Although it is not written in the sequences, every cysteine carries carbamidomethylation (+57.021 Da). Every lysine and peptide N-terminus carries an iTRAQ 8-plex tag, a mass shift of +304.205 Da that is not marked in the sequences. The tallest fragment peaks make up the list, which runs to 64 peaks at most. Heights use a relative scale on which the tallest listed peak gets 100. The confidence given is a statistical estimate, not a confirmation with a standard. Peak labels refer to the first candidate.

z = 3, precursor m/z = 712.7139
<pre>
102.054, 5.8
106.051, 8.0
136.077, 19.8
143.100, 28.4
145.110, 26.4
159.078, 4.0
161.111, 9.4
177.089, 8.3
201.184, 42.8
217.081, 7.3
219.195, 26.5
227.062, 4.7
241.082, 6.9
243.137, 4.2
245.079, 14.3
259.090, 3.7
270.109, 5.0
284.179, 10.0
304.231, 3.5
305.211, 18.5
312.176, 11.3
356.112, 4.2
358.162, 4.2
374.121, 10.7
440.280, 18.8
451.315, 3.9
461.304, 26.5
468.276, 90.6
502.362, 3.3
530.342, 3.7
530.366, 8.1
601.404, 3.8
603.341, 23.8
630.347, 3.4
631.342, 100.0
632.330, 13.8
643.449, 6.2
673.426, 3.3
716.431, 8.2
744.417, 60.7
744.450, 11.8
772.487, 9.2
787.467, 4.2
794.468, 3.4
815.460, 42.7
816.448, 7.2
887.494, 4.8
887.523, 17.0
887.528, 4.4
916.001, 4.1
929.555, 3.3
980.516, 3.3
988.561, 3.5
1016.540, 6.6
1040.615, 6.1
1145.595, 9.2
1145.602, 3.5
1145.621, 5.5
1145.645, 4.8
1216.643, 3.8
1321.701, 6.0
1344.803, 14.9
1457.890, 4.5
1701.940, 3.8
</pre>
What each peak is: 102.054 [imm. E], 106.051 [y1], 136.077 [imm. Y], 159.078 [y2-H2O], 177.089 [y2], 241.082 [internal EE-H2O], 259.090 [internal EE], 305.211 [whole tag], 358.162 [internal IED], 374.121 [internal EDE], 440.280 [a1], 468.276 [b1], 603.341 [a2], 631.342 [b2], 716.431 [a3], 744.417 [b3], 772.487 [internal PKIE], 787.467 [a4], 815.460 [b4], 916.001 [b10^2], 980.516 [b11^2], 1321.701 [y9], 1344.803 [b6], 1457.890 [b7], 1701.940 [b9]
Best hit: YYLAPKIEDEEAS
Probability: 0.99
Chemical formula: C83[13C]14H150N20[15N]2O31 | Error: -2.3 ppm | Explained intensity: 57% | Bond coverage: 10 of 12 | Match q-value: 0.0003 | Source protein: Proliferating cell nuclear antigen (Pcna, P17918) | Location: 249-261 | Taxon: Mus musculus | Neutral mass: 2135.120 Da | Order not fixed by the main ion series: P5-K6, E8-D9

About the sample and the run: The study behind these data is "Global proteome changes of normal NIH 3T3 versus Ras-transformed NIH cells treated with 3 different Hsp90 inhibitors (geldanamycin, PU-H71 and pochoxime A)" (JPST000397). The sample material stems from Mus musculus. Recorded for this sample: material: cultured fibroblast cells; time: 24 h treatment; medium: DMEM with 10% fetal bovine serum; mixed in run: normal NIH-3T3 and Ras-transformed NIH-3T3 cells treated with vehicle (DMSO), geldanamycin, PU-H71 or pochoxime A. The peptides come from proteins digested with trypsin. Mass spectrometer used: TripleTOF 5600.